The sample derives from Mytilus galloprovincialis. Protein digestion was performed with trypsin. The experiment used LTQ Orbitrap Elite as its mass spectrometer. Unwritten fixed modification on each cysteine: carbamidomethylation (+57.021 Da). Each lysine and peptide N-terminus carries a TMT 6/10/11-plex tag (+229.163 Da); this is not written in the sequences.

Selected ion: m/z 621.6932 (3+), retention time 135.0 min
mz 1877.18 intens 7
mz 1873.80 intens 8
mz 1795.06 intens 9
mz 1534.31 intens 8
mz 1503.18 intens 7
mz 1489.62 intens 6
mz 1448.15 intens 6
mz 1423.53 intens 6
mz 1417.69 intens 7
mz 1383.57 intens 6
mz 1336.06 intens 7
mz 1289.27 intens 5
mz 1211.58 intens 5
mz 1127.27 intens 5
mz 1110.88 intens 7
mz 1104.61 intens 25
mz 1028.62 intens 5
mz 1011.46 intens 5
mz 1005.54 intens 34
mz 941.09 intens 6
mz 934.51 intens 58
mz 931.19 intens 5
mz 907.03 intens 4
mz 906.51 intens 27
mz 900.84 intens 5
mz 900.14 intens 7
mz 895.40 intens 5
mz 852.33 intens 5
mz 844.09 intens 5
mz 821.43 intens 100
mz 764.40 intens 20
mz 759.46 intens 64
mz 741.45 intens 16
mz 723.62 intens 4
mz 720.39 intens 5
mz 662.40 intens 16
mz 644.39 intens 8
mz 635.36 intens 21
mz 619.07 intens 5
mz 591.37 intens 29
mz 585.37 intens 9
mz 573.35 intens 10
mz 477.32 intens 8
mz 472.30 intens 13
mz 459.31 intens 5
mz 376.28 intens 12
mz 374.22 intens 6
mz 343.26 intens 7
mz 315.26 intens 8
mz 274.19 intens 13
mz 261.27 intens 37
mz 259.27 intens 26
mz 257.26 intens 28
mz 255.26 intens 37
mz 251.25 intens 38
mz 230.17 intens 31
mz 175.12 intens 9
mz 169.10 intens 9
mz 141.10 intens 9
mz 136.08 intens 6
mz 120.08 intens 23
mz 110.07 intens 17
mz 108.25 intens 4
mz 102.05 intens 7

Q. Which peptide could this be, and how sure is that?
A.
1) LEYEGIAVPANTK (firm)

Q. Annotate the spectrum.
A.
| m/z | ion |
|---|---|
| 102.05 | Imm-E |
| 136.08 | Imm-Y |
| 141.10 | internal PA-CO |
| 169.10 | internal PA |
| 230.17 | cleaved tag |
| 315.26 | a1+ |
| 343.26 | b1+ |
| 376.28 | y1+ |
| 459.31 | y2-H2O+ |
| 472.30 | b2+ |
| 477.32 | y2+ |
| 573.35 | y3-H2O+ |
| 591.37 | y3+ |
| 635.36 | b3+ |
| 644.39 | y4-H2O+ |
| 662.40 | y4+ |
| 741.45 | y5-H2O+ |
| 759.46 | y5+ |
| 764.40 | b4+ |
| 821.43 | b5+ |
| 906.51 | a6+ |
| 934.51 | b6+ |
| 1005.54 | b7+ |
| 1104.61 | b8+ |

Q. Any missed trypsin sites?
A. None.

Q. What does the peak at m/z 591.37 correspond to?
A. m/z 591.37 is labelled y3+, which refers to the last 3 residues (NTK), charge 1+.

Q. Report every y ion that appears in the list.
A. y1, y2, y3, y4 and y5.